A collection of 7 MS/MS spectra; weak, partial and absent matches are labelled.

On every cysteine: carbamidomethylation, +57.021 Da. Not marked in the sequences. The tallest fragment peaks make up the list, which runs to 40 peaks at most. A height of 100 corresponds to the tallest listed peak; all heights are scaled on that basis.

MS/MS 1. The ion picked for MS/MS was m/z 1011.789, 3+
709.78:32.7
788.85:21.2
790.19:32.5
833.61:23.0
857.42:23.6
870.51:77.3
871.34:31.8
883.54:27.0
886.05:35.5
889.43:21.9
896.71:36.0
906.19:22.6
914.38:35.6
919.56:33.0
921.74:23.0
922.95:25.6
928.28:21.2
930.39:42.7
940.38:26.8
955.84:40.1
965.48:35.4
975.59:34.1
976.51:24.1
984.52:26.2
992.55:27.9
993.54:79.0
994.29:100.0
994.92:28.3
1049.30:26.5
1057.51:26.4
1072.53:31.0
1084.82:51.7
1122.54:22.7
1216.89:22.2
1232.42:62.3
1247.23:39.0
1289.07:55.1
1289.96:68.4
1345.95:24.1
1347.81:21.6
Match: ENVLDFFYPHMLM[Oxidation]SGGEQMTDEALNK picked at isotope +1 0.40; else ENVLDFFYPHM[Oxidation]LMSGGEQMTDEALNK picked at isotope +1 0.35
Measured neutral mass: 3032.345 Da (M+1 peak)
Peak annotations (first sequence):
709.78:32.7 [unassigned]
788.85:21.2 [unassigned]
790.19:32.5 [y(7)]
833.61:23.0 [unassigned]
857.42:23.6 [unassigned]
870.51:77.3 [unassigned]
871.34:31.8 [unassigned]
883.54:27.0 [unassigned]
886.05:35.5 [y(16)++]
889.43:21.9 [unassigned]
896.71:36.0 [unassigned]
906.19:22.6 [unassigned]
914.38:35.6 [unassigned]
919.56:33.0 [unassigned]
921.74:23.0 [unassigned]
922.95:25.6 [unassigned]
928.28:21.2 [b(16)++]
930.39:42.7 [unassigned]
940.38:26.8 [unassigned]
955.84:40.1 [unassigned]
965.48:35.4 [unassigned]
975.59:34.1 [unassigned]
976.51:24.1 [unassigned]
984.52:26.2 [unassigned]
992.55:27.9 [b(17)++]
993.54:79.0 [unassigned]
994.29:100.0 [unassigned]
994.92:28.3 [unassigned]
1049.30:26.5 [y(9)]
1057.51:26.4 [unassigned]
1072.53:31.0 [unassigned]
1084.82:51.7 [y(19)++]
1122.54:22.7 [unassigned]
1216.89:22.2 [unassigned]
1232.42:62.3 [unassigned]
1247.23:39.0 [unassigned]
1289.07:55.1 [y(22)++]
1289.96:68.4 [unassigned]
1345.95:24.1 [y(23)++]
1347.81:21.6 [unassigned]

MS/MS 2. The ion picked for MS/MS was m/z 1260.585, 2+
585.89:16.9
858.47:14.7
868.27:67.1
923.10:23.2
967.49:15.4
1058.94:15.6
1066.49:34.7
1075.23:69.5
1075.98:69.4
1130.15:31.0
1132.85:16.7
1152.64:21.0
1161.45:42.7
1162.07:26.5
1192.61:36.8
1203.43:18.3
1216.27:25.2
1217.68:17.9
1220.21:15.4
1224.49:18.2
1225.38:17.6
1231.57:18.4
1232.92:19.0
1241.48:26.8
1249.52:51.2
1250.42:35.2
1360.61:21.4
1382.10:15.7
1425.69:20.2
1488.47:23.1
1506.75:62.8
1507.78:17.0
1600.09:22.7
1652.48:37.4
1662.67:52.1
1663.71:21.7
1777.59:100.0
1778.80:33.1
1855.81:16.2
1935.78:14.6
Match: VVGDPFQN[Deamidated]GVEQGPQVSDEQFDK 0.98
Chemical formula: C109H162N28O41 | Theoretical neutral mass: 2519.1452 Da | Intensity explained: 58% | Measured neutral mass: 2519.155 Da
Peak annotations:
585.89:16.9 [unassigned]
858.47:14.7 [b(8)]
868.27:67.1 [y(7)]
923.10:23.2 [unassigned]
967.49:15.4 [y(8)]
1058.94:15.6 [unassigned]
1066.49:34.7 [unassigned]
1075.23:69.5 [y(19)++]
1075.98:69.4 [unassigned]
1130.15:31.0 [unassigned]
1132.85:16.7 [y(20)++]
1152.64:21.0 [y(21)-H2O++]
1161.45:42.7 [y(21)++]
1162.07:26.5 [unassigned]
1192.61:36.8 [y(10)]
1203.43:18.3 [unassigned]
1216.27:25.2 [unassigned]
1217.68:17.9 [unassigned]
1220.21:15.4 [unassigned]
1224.49:18.2 [unassigned]
1225.38:17.6 [unassigned]
1231.57:18.4 [y(11)-H2O]
1232.92:19.0 [unassigned]
1241.48:26.8 [unassigned]
1249.52:51.2 [y(11)]
1250.42:35.2 [y(11) isotope]
1360.61:21.4 [y(12)-NH3]
1382.10:15.7 [unassigned]
1425.69:20.2 [b(14)]
1488.47:23.1 [y(13)-H2O]
1506.75:62.8 [y(13)]
1507.78:17.0 [y(13) isotope]
1600.09:22.7 [unassigned]
1652.48:37.4 [unassigned]
1662.67:52.1 [y(15)]
1663.71:21.7 [y(15) isotope]
1777.59:100.0 [y(16)]
1778.80:33.1 [unassigned]
1855.81:16.2 [unassigned]
1935.78:14.6 [unassigned]

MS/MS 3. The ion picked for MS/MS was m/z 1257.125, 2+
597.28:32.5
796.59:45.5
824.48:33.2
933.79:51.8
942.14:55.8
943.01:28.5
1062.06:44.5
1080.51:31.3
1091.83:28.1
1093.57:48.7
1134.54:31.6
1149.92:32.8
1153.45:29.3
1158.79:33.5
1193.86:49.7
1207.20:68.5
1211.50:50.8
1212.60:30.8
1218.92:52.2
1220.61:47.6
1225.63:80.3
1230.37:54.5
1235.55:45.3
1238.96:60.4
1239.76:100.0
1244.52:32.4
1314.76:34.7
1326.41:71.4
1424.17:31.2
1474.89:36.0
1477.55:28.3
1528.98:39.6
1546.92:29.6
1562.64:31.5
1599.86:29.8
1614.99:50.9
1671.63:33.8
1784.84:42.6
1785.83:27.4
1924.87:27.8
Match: EDDIVGVLETDDIKDLQPLNDR picked at isotope +1 0.85
Chemical formula: C106H174N28O42 | Theoretical neutral mass: 2511.2340 Da | Intensity explained: 17% | Measured neutral mass: 2512.235 Da (M+1 peak)
Peak annotations:
597.28:32.5 [unassigned]
796.59:45.5 [unassigned]
824.48:33.2 [unassigned]
933.79:51.8 [unassigned]
942.14:55.8 [unassigned]
943.01:28.5 [unassigned]
1062.06:44.5 [unassigned]
1080.51:31.3 [unassigned]
1091.83:28.1 [unassigned]
1093.57:48.7 [unassigned]
1134.54:31.6 [y(20)++]
1149.92:32.8 [unassigned]
1153.45:29.3 [unassigned]
1158.79:33.5 [unassigned]
1193.86:49.7 [unassigned]
1207.20:68.5 [unassigned]
1211.50:50.8 [y(10)]
1212.60:30.8 [y(10) isotope]
1218.92:52.2 [unassigned]
1220.61:47.6 [unassigned]
1225.63:80.3 [unassigned]
1230.37:54.5 [unassigned]
1235.55:45.3 [unassigned]
1238.96:60.4 [unassigned]
1239.76:100.0 [unassigned]
1244.52:32.4 [unassigned]
1314.76:34.7 [unassigned]
1326.41:71.4 [y(11)]
1424.17:31.2 [unassigned]
1474.89:36.0 [unassigned]
1477.55:28.3 [unassigned]
1528.98:39.6 [unassigned]
1546.92:29.6 [unassigned]
1562.64:31.5 [unassigned]
1599.86:29.8 [unassigned]
1614.99:50.9 [unassigned]
1671.63:33.8 [y(14)]
1784.84:42.6 [y(15)]
1785.83:27.4 [y(15) isotope]
1924.87:27.8 [unassigned]

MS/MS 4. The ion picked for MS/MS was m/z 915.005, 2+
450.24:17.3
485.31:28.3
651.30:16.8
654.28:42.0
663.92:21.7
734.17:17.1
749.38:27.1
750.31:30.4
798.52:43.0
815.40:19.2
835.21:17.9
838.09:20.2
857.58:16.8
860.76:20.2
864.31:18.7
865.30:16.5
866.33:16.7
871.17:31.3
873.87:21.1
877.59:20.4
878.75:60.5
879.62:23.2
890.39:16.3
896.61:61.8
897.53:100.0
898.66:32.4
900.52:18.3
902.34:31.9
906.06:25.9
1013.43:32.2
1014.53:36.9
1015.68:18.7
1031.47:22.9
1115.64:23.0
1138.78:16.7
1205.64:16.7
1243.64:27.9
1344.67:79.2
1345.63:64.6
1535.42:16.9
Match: SINAVTQTSEPATVVALK 0.90
Chemical formula: C79H137N21O28 | Theoretical neutral mass: 1827.9942 Da | Intensity explained: 40% | Measured neutral mass: 1827.995 Da | Specificity: one end was not made by the enzyme
Peak annotations:
450.24:17.3 [unassigned]
485.31:28.3 [b(5)]
651.30:16.8 [unassigned]
654.28:42.0 [unassigned]
663.92:21.7 [y(13)-H2O++]
734.17:17.1 [unassigned]
749.38:27.1 [unassigned]
750.31:30.4 [unassigned]
798.52:43.0 [y(8)]
815.40:19.2 [b(8)]
835.21:17.9 [unassigned]
838.09:20.2 [unassigned]
857.58:16.8 [unassigned]
860.76:20.2 [unassigned]
864.31:18.7 [unassigned]
865.30:16.5 [unassigned]
866.33:16.7 [unassigned]
871.17:31.3 [unassigned]
873.87:21.1 [unassigned]
877.59:20.4 [unassigned]
878.75:60.5 [unassigned]
879.62:23.2 [unassigned]
890.39:16.3 [unassigned]
896.61:61.8 [unassigned]
897.53:100.0 [unassigned]
898.66:32.4 [unassigned]
900.52:18.3 [unassigned]
902.34:31.9 [b(9)]
906.06:25.9 [prec-H2O++]
1013.43:32.2 [b(10)-H2O]
1014.53:36.9 [y(10)]
1015.68:18.7 [y(10) isotope]
1031.47:22.9 [b(10)]
1115.64:23.0 [y(11)]
1138.78:16.7 [unassigned]
1205.64:16.7 [unassigned]
1243.64:27.9 [y(12)]
1344.67:79.2 [y(13)]
1345.63:64.6 [y(13) isotope]
1535.42:16.9 [unassigned]

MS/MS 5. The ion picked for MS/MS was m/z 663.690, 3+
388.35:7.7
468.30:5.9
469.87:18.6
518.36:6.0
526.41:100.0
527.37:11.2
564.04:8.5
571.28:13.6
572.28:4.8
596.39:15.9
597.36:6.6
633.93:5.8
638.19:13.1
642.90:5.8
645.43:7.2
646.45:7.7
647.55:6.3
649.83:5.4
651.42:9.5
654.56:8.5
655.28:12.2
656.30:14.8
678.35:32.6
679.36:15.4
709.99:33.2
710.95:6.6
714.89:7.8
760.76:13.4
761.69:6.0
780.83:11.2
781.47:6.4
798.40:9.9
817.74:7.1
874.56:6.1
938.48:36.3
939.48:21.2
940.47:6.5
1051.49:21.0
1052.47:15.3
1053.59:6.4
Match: DRPVPIPYPGVQVTNISH 0.99
Chemical formula: C90H141N25O26 | Theoretical neutral mass: 1988.0480 Da | Intensity explained: 68% | Measured neutral mass: 1988.048 Da | Specificity: one end was not made by the enzyme
Peak annotations:
388.35:7.7 [b(7)++]
468.30:5.9 [b(4)]
469.87:18.6 [b(8)++]
518.36:6.0 [b(9)++]
526.41:100.0 [y(10)++]
527.37:11.2 [unassigned]
564.04:8.5 [unassigned]
571.28:13.6 [y(5)]
572.28:4.8 [y(5) isotope]
596.39:15.9 [b(11)++]
597.36:6.6 [unassigned]
633.93:5.8 [unassigned]
638.19:13.1 [unassigned]
642.90:5.8 [unassigned]
645.43:7.2 [unassigned]
646.45:7.7 [unassigned]
647.55:6.3 [unassigned]
649.83:5.4 [unassigned]
651.42:9.5 [b(12)-H2O++]
654.56:8.5 [unassigned]
655.28:12.2 [unassigned]
656.30:14.8 [y(12)++]
678.35:32.6 [b(6)]
679.36:15.4 [b(6) isotope]
709.99:33.2 [b(13)++]
710.95:6.6 [unassigned]
714.89:7.8 [unassigned]
760.76:13.4 [unassigned]
761.69:6.0 [unassigned]
780.83:11.2 [unassigned]
781.47:6.4 [unassigned]
798.40:9.9 [y(7)]
817.74:7.1 [unassigned]
874.56:6.1 [unassigned]
938.48:36.3 [b(8)]
939.48:21.2 [b(8) isotope]
940.47:6.5 [unassigned]
1051.49:21.0 [y(10)]
1052.47:15.3 [y(10) isotope]
1053.59:6.4 [unassigned]

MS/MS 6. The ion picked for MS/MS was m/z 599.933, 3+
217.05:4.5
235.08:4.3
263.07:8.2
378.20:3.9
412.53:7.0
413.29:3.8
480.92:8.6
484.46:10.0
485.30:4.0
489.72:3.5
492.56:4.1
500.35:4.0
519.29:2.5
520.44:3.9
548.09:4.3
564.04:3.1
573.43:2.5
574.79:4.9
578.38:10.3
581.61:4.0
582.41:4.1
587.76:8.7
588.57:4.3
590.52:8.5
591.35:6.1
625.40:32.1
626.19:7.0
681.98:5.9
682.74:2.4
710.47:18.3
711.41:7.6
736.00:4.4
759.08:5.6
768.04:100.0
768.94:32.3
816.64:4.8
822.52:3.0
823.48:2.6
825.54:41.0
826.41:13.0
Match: FDDGLTESQM[Oxidation]LEHMK picked at isotope +1 0.50; else FDDGLTESQMLEHM[Oxidation]K picked at isotope +1 0.40
Measured neutral mass: 1796.777 Da (M+1 peak)
Peak annotations (first sequence):
217.05:4.5 [unassigned]
235.08:4.3 [a(2)]
263.07:8.2 [b(2)]
378.20:3.9 [b(3)]
412.53:7.0 [unassigned]
413.29:3.8 [unassigned]
480.92:8.6 [unassigned]
484.46:10.0 [unassigned]
485.30:4.0 [unassigned]
489.72:3.5 [unassigned]
492.56:4.1 [unassigned]
500.35:4.0 [unassigned]
519.29:2.5 [unassigned]
520.44:3.9 [unassigned]
548.09:4.3 [b(5)]
564.04:3.1 [unassigned]
573.43:2.5 [unassigned]
574.79:4.9 [y(9)++]
578.38:10.3 [unassigned]
581.61:4.0 [unassigned]
582.41:4.1 [unassigned]
587.76:8.7 [unassigned]
588.57:4.3 [unassigned]
590.52:8.5 [unassigned]
591.35:6.1 [unassigned]
625.40:32.1 [y(10)++]
626.19:7.0 [unassigned]
681.98:5.9 [y(11)++]
682.74:2.4 [unassigned]
710.47:18.3 [y(12)++]
711.41:7.6 [unassigned]
736.00:4.4 [unassigned]
759.08:5.6 [unassigned]
768.04:100.0 [y(13)++]
768.94:32.3 [unassigned]
816.64:4.8 [unassigned]
822.52:3.0 [unassigned]
823.48:2.6 [unassigned]
825.54:41.0 [y(14)++]
826.41:13.0 [unassigned]

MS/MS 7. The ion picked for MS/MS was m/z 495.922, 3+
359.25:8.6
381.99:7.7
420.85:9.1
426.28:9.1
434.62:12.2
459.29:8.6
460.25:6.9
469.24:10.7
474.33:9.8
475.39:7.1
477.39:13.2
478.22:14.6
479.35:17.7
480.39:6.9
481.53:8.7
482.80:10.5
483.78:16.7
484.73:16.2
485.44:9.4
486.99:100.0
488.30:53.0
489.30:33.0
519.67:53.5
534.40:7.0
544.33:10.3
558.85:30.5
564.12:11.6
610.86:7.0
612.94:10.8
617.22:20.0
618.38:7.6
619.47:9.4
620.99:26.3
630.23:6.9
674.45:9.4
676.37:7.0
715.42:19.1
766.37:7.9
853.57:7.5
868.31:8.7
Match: FVHGQEGLEEALR picked at isotope +1 0.45
Measured neutral mass: 1484.744 Da (M+1 peak)
Peak annotations:
359.25:8.6 [y(3)]
381.99:7.7 [unassigned]
420.85:9.1 [unassigned]
426.28:9.1 [unassigned]
434.62:12.2 [b(8)++]
459.29:8.6 [unassigned]
460.25:6.9 [unassigned]
469.24:10.7 [unassigned]
474.33:9.8 [unassigned]
475.39:7.1 [unassigned]
477.39:13.2 [unassigned]
478.22:14.6 [unassigned]
479.35:17.7 [unassigned]
480.39:6.9 [unassigned]
481.53:8.7 [unassigned]
482.80:10.5 [unassigned]
483.78:16.7 [unassigned]
484.73:16.2 [unassigned]
485.44:9.4 [unassigned]
486.99:100.0 [unassigned]
488.30:53.0 [y(4)]
489.30:33.0 [unassigned]
519.67:53.5 [unassigned]
534.40:7.0 [unassigned]
544.33:10.3 [unassigned]
558.85:30.5 [unassigned]
564.12:11.6 [b(10)++]
610.86:7.0 [y(11)-H2O++]
612.94:10.8 [unassigned]
617.22:20.0 [y(5)]
618.38:7.6 [y(5) isotope]
619.47:9.4 [unassigned]
620.99:26.3 [unassigned]
630.23:6.9 [unassigned]
674.45:9.4 [unassigned]
676.37:7.0 [unassigned]
715.42:19.1 [unassigned]
766.37:7.9 [unassigned]
853.57:7.5 [unassigned]
868.31:8.7 [b(8)]

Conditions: Species sampled: Ceratopteris richardii. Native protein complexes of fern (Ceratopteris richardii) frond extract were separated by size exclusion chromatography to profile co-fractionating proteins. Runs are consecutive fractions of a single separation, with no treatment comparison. Enzyme used for proteolysis: trypsin. The mass spectrometer used for acquisition was Orbitrap Fusion. Fragment tolerance: 0.5 m/z.